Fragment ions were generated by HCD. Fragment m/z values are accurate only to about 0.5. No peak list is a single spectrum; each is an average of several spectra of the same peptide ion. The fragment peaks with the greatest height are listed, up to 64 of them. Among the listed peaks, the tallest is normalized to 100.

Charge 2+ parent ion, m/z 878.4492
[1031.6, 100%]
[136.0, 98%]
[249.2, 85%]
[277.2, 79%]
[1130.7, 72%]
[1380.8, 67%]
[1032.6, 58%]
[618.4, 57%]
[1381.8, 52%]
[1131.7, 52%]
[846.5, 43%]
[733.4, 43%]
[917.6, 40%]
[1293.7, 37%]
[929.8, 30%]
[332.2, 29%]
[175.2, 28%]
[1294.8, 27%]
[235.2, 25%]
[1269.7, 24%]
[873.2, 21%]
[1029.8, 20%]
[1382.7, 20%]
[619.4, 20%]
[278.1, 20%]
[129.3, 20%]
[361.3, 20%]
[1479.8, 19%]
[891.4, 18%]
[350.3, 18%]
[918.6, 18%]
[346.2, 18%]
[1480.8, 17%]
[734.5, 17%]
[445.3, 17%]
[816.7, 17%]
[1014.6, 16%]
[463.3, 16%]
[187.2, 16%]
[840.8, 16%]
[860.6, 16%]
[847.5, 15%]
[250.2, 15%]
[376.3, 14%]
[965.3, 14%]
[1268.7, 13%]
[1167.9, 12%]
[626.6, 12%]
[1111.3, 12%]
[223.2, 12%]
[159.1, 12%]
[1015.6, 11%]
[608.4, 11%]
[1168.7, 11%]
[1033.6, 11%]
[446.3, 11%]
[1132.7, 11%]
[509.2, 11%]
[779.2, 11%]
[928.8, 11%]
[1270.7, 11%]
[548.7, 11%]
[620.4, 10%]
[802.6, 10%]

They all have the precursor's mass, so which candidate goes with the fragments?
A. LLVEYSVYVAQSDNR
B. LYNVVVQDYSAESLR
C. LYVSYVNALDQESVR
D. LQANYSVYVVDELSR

Selected: C, LYVSYVNALDQESVR. Series b and y, matched ions: 3 for A, 6 for B, 15 for C and 3 for D.

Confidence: 0.99
Labelled peaks:
175.2,y1
361.3,y3
618.4,y5
733.4,y6
846.5,y7
917.6,y8
1031.6,y9
1130.7,y10
1293.7,y11
1380.8,y12
1479.8,y13
277.2,b2
376.3,b3
463.3,b4
1014.6,y9-17
445.3,b4-18
608.4,b5-18
249.2,a2
136.0,Y immonium
619.4,y5 13C
734.5,y6 13C
847.5,y7 13C
918.6,y8 13C
1015.6,y9-17 13C
1032.6,y9 13C
1131.7,y10 13C
1294.8,y11 13C
1381.8,y12 13C
1480.8,y13 13C